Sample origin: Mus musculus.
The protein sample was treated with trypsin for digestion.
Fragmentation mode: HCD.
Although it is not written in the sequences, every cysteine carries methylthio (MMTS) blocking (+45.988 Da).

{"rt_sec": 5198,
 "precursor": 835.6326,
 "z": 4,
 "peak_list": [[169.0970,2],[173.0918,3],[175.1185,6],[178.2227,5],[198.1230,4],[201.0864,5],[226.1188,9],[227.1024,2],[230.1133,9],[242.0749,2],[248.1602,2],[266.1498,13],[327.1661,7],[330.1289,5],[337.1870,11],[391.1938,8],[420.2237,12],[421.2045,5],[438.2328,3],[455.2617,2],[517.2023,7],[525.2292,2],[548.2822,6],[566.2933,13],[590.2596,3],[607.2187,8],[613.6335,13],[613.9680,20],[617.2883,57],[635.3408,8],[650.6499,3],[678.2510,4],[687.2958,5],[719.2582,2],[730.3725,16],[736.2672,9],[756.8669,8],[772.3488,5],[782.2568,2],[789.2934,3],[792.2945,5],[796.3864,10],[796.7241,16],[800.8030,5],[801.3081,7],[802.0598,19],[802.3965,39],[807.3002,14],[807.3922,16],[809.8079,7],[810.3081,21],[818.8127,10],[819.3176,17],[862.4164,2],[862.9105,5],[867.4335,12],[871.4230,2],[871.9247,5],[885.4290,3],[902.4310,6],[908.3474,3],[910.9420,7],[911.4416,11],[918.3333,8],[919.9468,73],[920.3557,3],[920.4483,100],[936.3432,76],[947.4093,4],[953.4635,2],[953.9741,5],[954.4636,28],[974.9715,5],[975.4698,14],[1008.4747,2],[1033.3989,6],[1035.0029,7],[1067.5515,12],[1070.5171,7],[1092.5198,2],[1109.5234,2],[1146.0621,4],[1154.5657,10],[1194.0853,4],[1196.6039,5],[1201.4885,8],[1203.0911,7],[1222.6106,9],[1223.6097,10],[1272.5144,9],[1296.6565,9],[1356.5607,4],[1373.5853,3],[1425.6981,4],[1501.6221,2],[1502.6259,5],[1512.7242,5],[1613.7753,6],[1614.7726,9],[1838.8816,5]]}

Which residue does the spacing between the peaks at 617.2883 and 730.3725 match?
Observed 113.0842, residue mass 113.0841, matched to leucine or isoleucine (L/I).

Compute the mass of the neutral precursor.
By the relation M = (m/z − 1.00728) × 4, M is 3338.501 Da.

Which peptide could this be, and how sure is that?
KCEAEEAEPPAATQPQTSETQISHLPESER
Confidence: 99%

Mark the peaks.
175.1185 is y1, 391.1938 is y3, 617.2883 is y5, 730.3725 is y6, 867.4335 is y7, 954.4636 is y8, 1067.5515 is y9, 1296.6565 is y11, 1425.6981 is y12, 1512.7242 is y13, 756.8669 is y13++, 1613.7753 is y14, 807.3922 is y14++, 871.4230 is y15++, 1838.8816 is y16, 919.9468 is y16++, 613.6335 is y16+++, 802.0598 is y22+++, 607.2187 is b5, 736.2672 is b6, 807.3002 is b7, 936.3432 is b8, 1033.3989 is b9, 517.2023 is b9++, 1201.4885 is b11, 1272.5144 is b12, 1373.5853 is b13, 687.2958 is b13++, 1501.6221 is b14, 862.4164 is y15-H2O++, 862.9105 is y15-NH3++, 910.9420 is y16-H2O++, 911.4416 is y16-NH3++, 974.9715 is y17-H2O++, 975.4698 is y17-NH3++, 1194.0853 is y22-NH3++, 789.2934 is b7-H2O, 918.3333 is b8-H2O, 1356.5607 is b13-NH3, 908.3474 is a8, 169.0970 is int. PA, 173.0918 is int. AT, 198.1230 is int. QP-CO, 201.0864 is int. EA, 226.1188 is int. QP, 227.1024 is int. EP, 230.1133 is int. TQ, 266.1498 is int. PPA, 327.1661 is int. TQP, 330.1289 is int. EAE, 337.1870 is int. PPAA, 438.2328 is int. PPAAT, 566.2933 is int. PPAATQ, 613.9680 is y16+++ 13C, 802.3965 is y22+++ 13C, 920.4483 is y16++ 13C, 1614.7726 is y14 13C

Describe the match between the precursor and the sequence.
Error -0.5 ppm vs. calculated m/z 835.6331.

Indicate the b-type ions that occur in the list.
b5, b6, b7, b8, b9, b11, b12, b13 and b14.